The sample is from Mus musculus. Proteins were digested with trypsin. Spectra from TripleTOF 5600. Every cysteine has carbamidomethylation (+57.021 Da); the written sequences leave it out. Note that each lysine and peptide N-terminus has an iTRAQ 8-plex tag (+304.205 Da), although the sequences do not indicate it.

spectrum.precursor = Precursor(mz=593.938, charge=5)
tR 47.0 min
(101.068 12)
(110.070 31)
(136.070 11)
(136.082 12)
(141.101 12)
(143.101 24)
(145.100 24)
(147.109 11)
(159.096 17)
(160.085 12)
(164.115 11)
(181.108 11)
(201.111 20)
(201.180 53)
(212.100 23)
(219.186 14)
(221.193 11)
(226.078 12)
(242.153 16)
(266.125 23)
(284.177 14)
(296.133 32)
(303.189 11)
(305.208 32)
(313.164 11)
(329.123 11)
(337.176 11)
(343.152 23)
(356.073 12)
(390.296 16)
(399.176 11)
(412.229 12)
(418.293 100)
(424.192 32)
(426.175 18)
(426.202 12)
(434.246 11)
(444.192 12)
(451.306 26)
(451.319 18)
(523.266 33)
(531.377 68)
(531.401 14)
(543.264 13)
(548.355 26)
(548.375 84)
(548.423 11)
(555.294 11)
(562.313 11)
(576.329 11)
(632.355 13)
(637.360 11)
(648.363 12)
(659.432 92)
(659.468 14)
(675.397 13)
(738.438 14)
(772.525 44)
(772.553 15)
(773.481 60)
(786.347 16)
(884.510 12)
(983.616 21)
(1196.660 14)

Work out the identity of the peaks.
451.319 = y1, 548.375 = y2, 773.481 = y4, 1196.660 = y8, 648.363 = y9++, 418.293 = b1, 531.377 = b2, 659.432 = b3, 772.525 = b4, 983.616 = b6, 884.510 = y5-NH3, 390.296 = a1, 212.100 = int. PN, 266.125 = int. HQ, 296.133 = int. SAH, 424.192 = int. SAHQ, 444.192 = int. PNMT, 110.070 = imm(H)

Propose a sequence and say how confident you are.
LLQLPNMTVENIVSAHQPQPK 0.99

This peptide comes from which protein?
Ubiquitin-associated protein 2 (Ubap2, Q91VX2), residues 481 to 501.

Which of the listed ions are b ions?
b1, b2, b3, b4 and b6.

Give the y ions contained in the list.
y1, y2, y4, y8 and y9.